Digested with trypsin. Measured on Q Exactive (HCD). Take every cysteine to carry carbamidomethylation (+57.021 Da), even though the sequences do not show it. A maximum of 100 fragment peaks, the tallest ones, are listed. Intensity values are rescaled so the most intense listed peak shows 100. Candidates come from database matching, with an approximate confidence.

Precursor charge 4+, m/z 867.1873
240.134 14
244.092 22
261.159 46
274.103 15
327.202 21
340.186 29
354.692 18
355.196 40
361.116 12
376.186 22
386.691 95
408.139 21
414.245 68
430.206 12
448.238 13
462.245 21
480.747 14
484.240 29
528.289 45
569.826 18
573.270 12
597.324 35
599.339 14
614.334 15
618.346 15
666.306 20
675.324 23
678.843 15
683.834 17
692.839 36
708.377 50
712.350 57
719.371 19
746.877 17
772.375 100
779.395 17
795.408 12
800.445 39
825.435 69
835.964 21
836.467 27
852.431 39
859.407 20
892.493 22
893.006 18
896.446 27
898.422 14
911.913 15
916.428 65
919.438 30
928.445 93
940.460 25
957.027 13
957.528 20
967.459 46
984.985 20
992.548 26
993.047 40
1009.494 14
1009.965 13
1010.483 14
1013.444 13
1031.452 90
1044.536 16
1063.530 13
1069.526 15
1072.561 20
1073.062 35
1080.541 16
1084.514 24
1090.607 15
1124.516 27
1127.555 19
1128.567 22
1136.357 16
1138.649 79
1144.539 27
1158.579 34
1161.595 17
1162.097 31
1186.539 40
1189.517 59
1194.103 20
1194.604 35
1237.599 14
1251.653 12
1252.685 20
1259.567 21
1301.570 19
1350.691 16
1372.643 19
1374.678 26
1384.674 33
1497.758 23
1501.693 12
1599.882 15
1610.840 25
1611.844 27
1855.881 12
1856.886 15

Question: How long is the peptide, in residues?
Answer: 33 residues in total.

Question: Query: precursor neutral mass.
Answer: Taking the proton mass 1.00728 off the m/z and then multiplying by 4 gives 3464.720 Da.

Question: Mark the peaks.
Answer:
772.38  y7
386.69  y7^2
928.45  y17^2
1031.45  y10
414.25  y4
916.43  y9
712.35  PEKELD internal
708.38  y7-64
967.46  y10-64
261.16  b2
528.29  y5
355.20  PEK internal
852.43  y9-64
692.84  b14^2
597.32  PEKEL internal
1158.58  b12
1384.67  b14
1162.10  b22^2 iso1
919.44  y17-18^2
340.19  PEI internal
484.24  PEKE internal
1144.54  y11
1611.84  b16 iso1
896.45  y17-64^2
1610.84  b16
675.32  y6
1497.76  b15
376.19  b3
1259.57  y12
984.99  y18^2
859.41  y8
719.37  b7
1372.64  y13
354.69  y7-64^2
683.83  b14-18^2
1161.60  b22^2
1044.54  b10
1080.54  y11-64
274.10  DGT internal
1856.89  y17 iso1
240.13  PAA internal
898.42  y9-18
1013.44  y10-18
795.41  y8-64
573.27  b6-18
1501.69  y14
430.21  y8^2
1855.88  y17

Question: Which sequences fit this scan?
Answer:
1. IFDGTGKPIDGGPEIIPEKELDIN[+0.9840]GSPM[+15.9949]NPAAR (prob. 99%)